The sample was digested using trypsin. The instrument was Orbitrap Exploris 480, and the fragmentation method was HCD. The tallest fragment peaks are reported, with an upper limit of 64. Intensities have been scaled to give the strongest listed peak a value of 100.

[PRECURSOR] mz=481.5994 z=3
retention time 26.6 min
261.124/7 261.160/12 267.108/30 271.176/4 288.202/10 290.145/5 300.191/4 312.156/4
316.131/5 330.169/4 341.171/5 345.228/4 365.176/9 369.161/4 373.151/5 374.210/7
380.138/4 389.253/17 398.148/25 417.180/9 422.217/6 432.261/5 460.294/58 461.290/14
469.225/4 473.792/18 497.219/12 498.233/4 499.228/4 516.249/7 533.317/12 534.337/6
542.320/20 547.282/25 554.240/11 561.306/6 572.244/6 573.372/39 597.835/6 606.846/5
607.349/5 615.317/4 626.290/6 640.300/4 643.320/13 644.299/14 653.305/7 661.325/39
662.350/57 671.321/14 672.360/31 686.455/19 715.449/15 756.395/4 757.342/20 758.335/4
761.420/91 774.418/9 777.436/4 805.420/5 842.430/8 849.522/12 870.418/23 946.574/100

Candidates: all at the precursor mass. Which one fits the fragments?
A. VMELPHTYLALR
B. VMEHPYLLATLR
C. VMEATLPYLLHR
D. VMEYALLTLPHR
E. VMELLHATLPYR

B
A count of matched b and y ions gives 4 for A, 14 for B, 3 for C, 4 for D and 3 for E.

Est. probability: 0.99
Fragment ions:
946.574 → y8
460.294 → y4
573.372 → y5
672.360 → y11²⁺
267.108 → internal EH
398.148 → internal MEH
870.418 → b7
542.320 → y9²⁺
757.342 → b6
686.455 → y6
473.792 → y8²⁺
389.253 → y3
533.317 → y9-H2O²⁺
849.522 → y7
497.219 → b4
288.202 → y2
842.430 → a7
261.124 → internal PY
374.210 → internal PYL
597.835 → y10-H2O²⁺
607.349 → y10²⁺+i
606.846 → y10²⁺
271.176 → y2-NH3
469.225 → a4
380.138 → internal MEH-H2O
Probable second peptide in the scan: QAWEGVLNSAVDR/3 at m/z 482.24, with y2 290.145, y5 547.282, b5 572.244, y6 661.325, b6 671.321, y7 774.418